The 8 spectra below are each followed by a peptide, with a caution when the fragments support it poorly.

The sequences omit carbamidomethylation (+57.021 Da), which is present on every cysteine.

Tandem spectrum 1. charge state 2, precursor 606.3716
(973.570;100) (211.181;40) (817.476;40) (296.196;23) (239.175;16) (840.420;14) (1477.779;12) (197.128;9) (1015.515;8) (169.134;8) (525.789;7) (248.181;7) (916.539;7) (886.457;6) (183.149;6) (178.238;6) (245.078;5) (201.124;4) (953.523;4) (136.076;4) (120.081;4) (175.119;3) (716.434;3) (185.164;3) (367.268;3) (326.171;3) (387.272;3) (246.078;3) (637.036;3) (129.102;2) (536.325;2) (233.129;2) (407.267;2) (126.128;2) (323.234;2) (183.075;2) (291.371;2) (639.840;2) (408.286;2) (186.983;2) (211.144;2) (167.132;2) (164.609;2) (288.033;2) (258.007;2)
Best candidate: VVPVEKVADKK, 60%
Observed mass: 1210.729 Da
Identified fragments:
- 817.476: y_7
- 916.539: y_8
- 296.196: b_3
- 129.102: y_1-H2O

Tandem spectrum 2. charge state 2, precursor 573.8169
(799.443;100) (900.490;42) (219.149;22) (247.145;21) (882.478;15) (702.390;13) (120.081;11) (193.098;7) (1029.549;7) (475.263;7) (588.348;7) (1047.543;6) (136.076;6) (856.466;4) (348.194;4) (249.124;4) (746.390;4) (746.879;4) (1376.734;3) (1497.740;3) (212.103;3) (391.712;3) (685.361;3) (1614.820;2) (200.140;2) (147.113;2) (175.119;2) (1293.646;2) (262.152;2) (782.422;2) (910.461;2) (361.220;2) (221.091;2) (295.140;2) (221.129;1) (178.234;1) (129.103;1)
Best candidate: VFTPNLNVSR, 99%
Monoisotopic mass: 1145.6193 Da | Bond coverage: 8 of 9 | Observed mass: 1145.619 Da
Identified fragments:
- 175.119: y_1
- 262.152: y_2
- 361.220: y_3
- 475.263: y_4
- 588.348: y_5
- 702.390: y_6
- 799.443: y_7
- 900.490: y_8
- 247.145: b_2
- 348.194: b_3
- 685.361: y_6-NH3
- 782.422: y_7-NH3
- 391.712: y_7-NH3(2+)
- 882.478: y_8-H2O
- 1029.549: y_9-H2O
- 219.149: a_2
- 212.103: internal PN
- 221.129: internal FT-CO
- 249.124: internal FT
- 120.081: Imm-F

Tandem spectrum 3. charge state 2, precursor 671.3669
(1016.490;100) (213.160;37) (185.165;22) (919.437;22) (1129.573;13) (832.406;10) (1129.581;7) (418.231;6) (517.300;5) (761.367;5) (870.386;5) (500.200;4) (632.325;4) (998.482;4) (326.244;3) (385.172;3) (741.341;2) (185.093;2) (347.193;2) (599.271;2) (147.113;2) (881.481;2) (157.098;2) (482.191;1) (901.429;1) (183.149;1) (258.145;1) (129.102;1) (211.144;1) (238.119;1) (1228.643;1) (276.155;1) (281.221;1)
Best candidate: IVLPSAEDVAAEK, 99%
Monoisotopic mass: 1340.7187 Da | Bond coverage: 12 of 12 | Observed mass: 1340.719 Da
Identified fragments:
- 147.113: y_1
- 276.155: y_2
- 347.193: y_3
- 418.231: y_4
- 517.300: y_5
- 632.325: y_6
- 761.367: y_7
- 832.406: y_8
- 919.437: y_9
- 1016.490: y_10
- 1129.573: y_11
- 1228.643: y_12
- 213.160: b_2
- 326.244: b_3
- 129.102: y_1-H2O
- 258.145: y_2-H2O
- 901.429: y_9-H2O
- 998.482: y_10-H2O
- 185.165: a_2
- 157.098: internal PS-CO
- 183.149: internal LP-CO
- 185.093: internal PS
- 211.144: internal LP
- 385.172: internal PSAE
- 500.200: internal PSAED
- 599.271: internal PSAEDV

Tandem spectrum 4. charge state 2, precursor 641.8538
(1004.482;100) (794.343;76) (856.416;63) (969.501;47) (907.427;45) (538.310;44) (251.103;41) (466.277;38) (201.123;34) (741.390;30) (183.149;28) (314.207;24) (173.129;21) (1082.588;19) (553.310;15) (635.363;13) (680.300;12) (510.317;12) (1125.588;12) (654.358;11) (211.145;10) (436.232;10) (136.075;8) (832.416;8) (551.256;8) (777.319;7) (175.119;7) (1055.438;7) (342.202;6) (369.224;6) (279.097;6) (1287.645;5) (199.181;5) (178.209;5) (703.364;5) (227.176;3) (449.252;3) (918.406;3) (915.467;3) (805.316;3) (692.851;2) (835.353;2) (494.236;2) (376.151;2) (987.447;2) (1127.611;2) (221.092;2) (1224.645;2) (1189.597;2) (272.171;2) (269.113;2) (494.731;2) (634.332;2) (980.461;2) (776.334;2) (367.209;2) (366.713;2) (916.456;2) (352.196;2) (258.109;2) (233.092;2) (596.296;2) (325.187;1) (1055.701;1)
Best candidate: SLLLDSTSPPPR, 99%
Monoisotopic mass: 1281.6929 Da | Bond coverage: 10 of 11 | Observed mass: 1281.693 Da
Identified fragments:
- 175.119: y_1
- 272.171: y_2
- 369.224: y_3
- 466.277: y_4
- 553.310: y_5
- 654.358: y_6
- 741.390: y_7
- 856.416: y_8
- 969.501: y_9
- 1082.588: y_10
- 201.123: b_2
- 314.207: b_3
- 352.196: y_3-NH3
- 449.252: y_4-NH3
- 173.129: a_2
- 342.202: internal LLD

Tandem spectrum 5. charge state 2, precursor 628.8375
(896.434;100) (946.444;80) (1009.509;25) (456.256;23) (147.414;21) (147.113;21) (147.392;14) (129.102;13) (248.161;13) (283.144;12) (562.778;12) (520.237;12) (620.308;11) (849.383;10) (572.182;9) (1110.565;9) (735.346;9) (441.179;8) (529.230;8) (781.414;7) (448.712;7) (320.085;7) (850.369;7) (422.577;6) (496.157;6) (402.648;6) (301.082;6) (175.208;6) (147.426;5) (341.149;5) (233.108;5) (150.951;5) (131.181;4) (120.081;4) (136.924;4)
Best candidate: REVAPPMDLTK, 98%
Monoisotopic mass: 1255.6595 Da | Bond coverage: 5 of 10 | Observed mass: 1255.660 Da
Identified fragments:
- 147.113: y_1
- 248.161: y_2
- 456.256: b_4
- 781.414: b_7
- 896.434: b_8
- 448.712: b_8(2+)
- 1009.509: b_9
- 1110.565: b_10
- 129.102: y_1-H2O
- 441.179: internal PPMD

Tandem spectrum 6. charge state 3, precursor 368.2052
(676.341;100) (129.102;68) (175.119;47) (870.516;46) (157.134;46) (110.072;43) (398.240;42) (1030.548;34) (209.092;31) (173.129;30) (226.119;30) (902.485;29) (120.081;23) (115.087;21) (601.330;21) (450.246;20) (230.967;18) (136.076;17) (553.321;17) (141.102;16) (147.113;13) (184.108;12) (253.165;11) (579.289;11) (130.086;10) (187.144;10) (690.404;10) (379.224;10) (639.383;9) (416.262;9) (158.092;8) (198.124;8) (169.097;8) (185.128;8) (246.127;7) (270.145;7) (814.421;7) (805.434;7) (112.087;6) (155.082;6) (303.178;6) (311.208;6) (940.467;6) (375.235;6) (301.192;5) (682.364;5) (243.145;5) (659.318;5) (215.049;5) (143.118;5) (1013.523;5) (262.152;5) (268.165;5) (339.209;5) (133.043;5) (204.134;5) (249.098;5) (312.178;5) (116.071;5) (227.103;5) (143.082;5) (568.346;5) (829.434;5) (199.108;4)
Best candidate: ALNKPEGAFR, 99%
Monoisotopic mass: 1101.5931 Da | Bond coverage: 5 of 9 | Observed mass: 1101.594 Da
Identified fragments:
- 175.119: y_1
- 450.246: y_4
- 579.289: y_5
- 676.341: y_6
- 185.128: b_2
- 158.092: y_1-NH3
- 659.318: y_6-NH3
- 157.134: a_2
- 112.087: Imm-R-NH3
- 120.081: Imm-F

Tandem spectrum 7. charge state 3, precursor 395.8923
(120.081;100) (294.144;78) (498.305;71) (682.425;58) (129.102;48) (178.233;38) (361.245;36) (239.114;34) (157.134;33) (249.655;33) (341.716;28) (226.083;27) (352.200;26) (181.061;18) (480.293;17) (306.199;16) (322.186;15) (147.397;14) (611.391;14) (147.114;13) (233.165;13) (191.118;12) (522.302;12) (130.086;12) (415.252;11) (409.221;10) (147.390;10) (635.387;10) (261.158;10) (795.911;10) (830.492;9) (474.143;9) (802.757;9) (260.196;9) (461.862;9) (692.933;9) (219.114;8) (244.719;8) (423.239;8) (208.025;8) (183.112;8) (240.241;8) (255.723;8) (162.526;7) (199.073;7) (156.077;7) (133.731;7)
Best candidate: ENIFAIHTLK, 99%
Monoisotopic mass: 1184.6554 Da | Bond coverage: 7 of 9 | Observed mass: 1184.655 Da
Identified fragments:
- 147.114: y_1
- 260.196: y_2
- 361.245: y_3
- 498.305: y_4
- 249.655: y_4(2+)
- 611.391: y_5
- 306.199: y_5(2+)
- 682.425: y_6
- 341.716: y_6(2+)
- 415.252: y_7(2+)
- 129.102: y_1-H2O
- 130.086: y_1-NH3
- 480.293: y_4-H2O
- 226.083: b_2-H2O
- 191.118: internal FA-CO
- 219.114: internal FA
- 233.165: internal IF-CO
- 239.114: internal HT
- 261.158: internal IF
- 322.186: internal AIH
- 352.200: internal IHT
- 423.239: internal AIHT
- 120.081: Imm-F

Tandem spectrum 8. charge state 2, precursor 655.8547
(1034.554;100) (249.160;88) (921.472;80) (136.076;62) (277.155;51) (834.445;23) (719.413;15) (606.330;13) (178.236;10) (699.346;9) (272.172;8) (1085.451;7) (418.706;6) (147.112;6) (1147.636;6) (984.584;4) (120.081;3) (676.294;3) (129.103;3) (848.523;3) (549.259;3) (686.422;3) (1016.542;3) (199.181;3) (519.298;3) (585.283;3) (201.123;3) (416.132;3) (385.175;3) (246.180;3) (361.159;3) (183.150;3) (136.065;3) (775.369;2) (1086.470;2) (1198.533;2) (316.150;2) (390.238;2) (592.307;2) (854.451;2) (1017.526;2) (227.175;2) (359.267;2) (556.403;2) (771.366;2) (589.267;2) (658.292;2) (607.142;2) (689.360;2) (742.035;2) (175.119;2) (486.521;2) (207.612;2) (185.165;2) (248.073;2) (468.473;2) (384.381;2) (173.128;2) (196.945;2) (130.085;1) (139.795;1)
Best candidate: YLLSDLSCLVK, 99%
Monoisotopic mass: 1309.6952 Da | Bond coverage: 10 of 10 | Observed mass: 1309.695 Da
Identified fragments:
- 147.112: y_1
- 246.180: y_2
- 359.267: y_3
- 519.298: y_4
- 606.330: y_5
- 719.413: y_6
- 834.445: y_7
- 921.472: y_8
- 1034.554: y_9
- 1147.636: y_10
- 277.155: b_2
- 390.238: b_3
- 592.307: b_5
- 129.103: y_1-H2O
- 130.085: y_1-NH3
- 1016.542: y_9-H2O
- 1017.526: y_9-NH3
- 249.160: a_2
- 173.128: internal LS-CO
- 199.181: internal LL-CO
- 201.123: internal LS
- 227.175: internal LL
- 316.150: internal LSD
- 136.076: Imm-Y

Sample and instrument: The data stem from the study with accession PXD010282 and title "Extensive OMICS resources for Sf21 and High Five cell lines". Species listed for the study: Spodoptera frugiperda and Trichoplusia ni. Digestion enzyme: trypsin. Fragments with a clear isotope pattern were recalculated as singly charged ions.